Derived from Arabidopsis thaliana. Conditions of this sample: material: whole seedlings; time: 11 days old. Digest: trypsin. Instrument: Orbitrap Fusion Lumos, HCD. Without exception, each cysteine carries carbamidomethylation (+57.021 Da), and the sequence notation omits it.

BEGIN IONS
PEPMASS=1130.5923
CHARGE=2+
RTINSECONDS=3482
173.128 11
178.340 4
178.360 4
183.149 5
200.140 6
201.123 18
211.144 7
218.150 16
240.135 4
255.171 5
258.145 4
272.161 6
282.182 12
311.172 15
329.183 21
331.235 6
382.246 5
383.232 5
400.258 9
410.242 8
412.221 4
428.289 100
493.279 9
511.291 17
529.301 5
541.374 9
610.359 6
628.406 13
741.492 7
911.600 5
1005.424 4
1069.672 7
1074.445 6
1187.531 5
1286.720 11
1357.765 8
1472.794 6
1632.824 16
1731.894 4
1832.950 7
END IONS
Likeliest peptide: SLAGVTVCDAGCGTGLLSIPLAK [99%]
Modifications: only the fixed ones; Monoisotopic mass: 2259.1603 Da; Mass error: +4.3 ppm; Intensity explained: 86%; Cleavages seen: 17 of 22; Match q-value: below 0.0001; Protein: Magnesium protoporphyrin IX methyltransferase, chloroplastic (CHLM, Q9SW18); Position in protein: 142-164
Assignments:
173.128: a2
183.149: int(IP-CO)
200.140: y2-H2O
201.123: b2
211.144: int(IP)
218.150: y2
240.135: int(GVT-H2O)
258.145: int(GVT)
272.161: b3
282.182: int(PLA)
311.172: b4-H2O
329.183: b4
331.235: y3
410.242: b5-H2O
428.289: y4
511.291: b6-H2O
529.301: b6
541.374: y5
610.359: b7-H2O
628.406: y6
741.492: y7
911.600: y9
1069.672: y11
1286.720: y13
1357.765: y14
1472.794: y15
1632.824: y16
1731.894: y17
1832.950: y18